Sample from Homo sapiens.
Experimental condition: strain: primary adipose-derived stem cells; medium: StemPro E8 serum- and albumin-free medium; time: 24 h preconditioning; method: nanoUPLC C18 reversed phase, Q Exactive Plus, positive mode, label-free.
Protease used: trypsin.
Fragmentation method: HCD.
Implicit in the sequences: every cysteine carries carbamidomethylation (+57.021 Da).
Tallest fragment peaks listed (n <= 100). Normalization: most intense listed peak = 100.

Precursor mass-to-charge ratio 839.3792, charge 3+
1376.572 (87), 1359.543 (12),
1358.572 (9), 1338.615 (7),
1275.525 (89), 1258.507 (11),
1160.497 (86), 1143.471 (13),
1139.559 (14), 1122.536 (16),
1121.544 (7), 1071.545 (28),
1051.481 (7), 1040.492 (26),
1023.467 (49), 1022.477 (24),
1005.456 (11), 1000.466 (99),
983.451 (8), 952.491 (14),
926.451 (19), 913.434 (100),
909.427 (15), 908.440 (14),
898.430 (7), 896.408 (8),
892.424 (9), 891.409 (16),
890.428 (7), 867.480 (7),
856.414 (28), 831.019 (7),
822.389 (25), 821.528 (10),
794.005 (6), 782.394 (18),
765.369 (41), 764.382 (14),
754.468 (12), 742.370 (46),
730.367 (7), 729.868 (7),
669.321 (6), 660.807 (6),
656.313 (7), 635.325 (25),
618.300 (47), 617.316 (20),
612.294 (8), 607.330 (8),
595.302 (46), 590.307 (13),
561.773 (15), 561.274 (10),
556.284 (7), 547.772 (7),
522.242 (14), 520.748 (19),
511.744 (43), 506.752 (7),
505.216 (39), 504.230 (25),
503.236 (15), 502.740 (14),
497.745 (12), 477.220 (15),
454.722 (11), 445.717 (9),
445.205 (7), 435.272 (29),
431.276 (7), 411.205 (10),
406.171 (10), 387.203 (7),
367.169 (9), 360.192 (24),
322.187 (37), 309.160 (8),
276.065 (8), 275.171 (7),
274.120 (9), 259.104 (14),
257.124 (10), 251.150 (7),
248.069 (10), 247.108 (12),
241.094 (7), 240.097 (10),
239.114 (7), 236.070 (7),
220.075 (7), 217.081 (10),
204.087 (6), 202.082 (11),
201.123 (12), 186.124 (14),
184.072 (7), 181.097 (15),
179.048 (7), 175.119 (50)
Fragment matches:
m/z 175.119: y1 +R
m/z 322.187: y2 +F
m/z 435.272: y3 +L
m/z 595.302: y4 +C
m/z 742.370: y5 +F
m/z 856.414: y6 +N
m/z 913.434: y7 +G
m/z 1000.466: y8 +S
m/z 1160.497: y9 +C
m/z 1275.525: y10 +D
m/z 1376.572: y11 +T
m/z 257.124: b2 +QQ
m/z 522.242: b4 +QH
m/z 635.325: b5 +L
m/z 782.394: b6 +F
m/z 926.451: b8 +GS
m/z 1040.492: b9 +N
m/z 520.748: b9++
m/z 1139.559: b10 +V
m/z 896.408: y7-NH3
m/z 1143.471: y9-NH3
m/z 1258.507: y10-NH3
m/z 1358.572: y11-H2O
m/z 1359.543: y11-NH3
m/z 239.114: b2-H2O
m/z 240.097: b2-NH3
m/z 367.169: b3-H2O
m/z 504.230: b4-H2O
m/z 505.216: b4-NH3
m/z 617.316: b5-H2O
m/z 618.300: b5-NH3
m/z 309.160: b5-H2O++
m/z 764.382: b6-H2O
m/z 765.369: b6-NH3
m/z 822.389: b7-NH3
m/z 411.205: b7-H2O++
m/z 908.440: b8-H2O
m/z 909.427: b8-NH3
m/z 454.722: b8-H2O++
m/z 1022.477: b9-H2O
m/z 1023.467: b9-NH3
m/z 511.744: b9-H2O++
m/z 1121.544: b10-H2O
m/z 1122.536: b10-NH3
m/z 561.274: b10-H2O++
m/z 561.773: b10-NH3++
m/z 612.294: b11-NH3++
m/z 1338.615: b12-NH3
m/z 669.321: b12-H2O++
m/z 607.330: a5
m/z 184.072: internal-SN-H2O
m/z 201.123: internal-VT
m/z 202.082: internal-SN
m/z 217.081: internal-TD
m/z 220.075: internal-CS-CO
m/z 241.094: internal-GSN-H2O
m/z 248.069: internal-CS
m/z 251.150: internal-HL
m/z 259.104: internal-GSN
m/z 274.120: internal-CL
m/z 276.065: internal-DC
m/z 406.171: internal-FGSN
Proposed peptide: QQQHLFGSNVTDCSGNFCLFR isolated at M+1 (90%)
Formula: C107H159N33O34S2; Protein match: Serotransferrin (TF, P02787); Observed mass: 2515.116 Da (M+1 peak); Order not shown by the fragments: Q3-H4, G7-S8